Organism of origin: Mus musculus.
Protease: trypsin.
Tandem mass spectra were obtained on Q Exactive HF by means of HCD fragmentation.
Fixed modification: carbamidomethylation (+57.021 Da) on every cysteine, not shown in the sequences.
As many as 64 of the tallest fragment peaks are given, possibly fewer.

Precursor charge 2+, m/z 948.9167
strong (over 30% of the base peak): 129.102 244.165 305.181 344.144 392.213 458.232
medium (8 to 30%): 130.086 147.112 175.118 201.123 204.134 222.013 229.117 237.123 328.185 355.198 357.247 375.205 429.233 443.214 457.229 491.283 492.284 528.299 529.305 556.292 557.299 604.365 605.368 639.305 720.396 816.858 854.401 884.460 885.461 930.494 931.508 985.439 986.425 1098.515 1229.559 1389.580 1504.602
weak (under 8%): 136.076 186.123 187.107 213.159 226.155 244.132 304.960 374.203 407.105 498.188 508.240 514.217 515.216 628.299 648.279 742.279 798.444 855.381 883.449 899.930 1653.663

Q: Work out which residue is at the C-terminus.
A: Lysine (K)

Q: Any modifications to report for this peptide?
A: Negative.

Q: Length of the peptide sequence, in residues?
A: Residue count: 15.

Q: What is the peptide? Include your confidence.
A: {"TYKDCMLMSQHEEPK": "99%"}

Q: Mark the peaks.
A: 147.112 (y1) | 244.165 (y2) | 639.305 (y5) | 854.401 (y7) | 985.439 (y8) | 1098.515 (y9) | 1229.559 (y10) | 1389.580 (y11) | 1504.602 (y12) | 816.858 (y13++) | 508.240 (b4) | 1653.663 (b13) | 129.102 (y1-H2O) | 130.086 (y1-NH3) | 226.155 (y2-H2O) | 355.198 (y3-H2O) | 375.205 (b3-H2O) | 237.123 (a2) | 407.105 (DCM internal) | 136.076 (immonium Y)

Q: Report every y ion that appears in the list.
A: y1, y2, y5, y7, y8, y9, y10, y11, y12 and y13.

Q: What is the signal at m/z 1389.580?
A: The ion at m/z 1389.580 is y11, corresponding to the last 11 residues (CMLMSQHEEPK), charge 1+.

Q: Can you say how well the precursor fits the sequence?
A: The theoretical m/z is 948.9181, which gives an error of -1.4 ppm.

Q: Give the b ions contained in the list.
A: b4 and b13.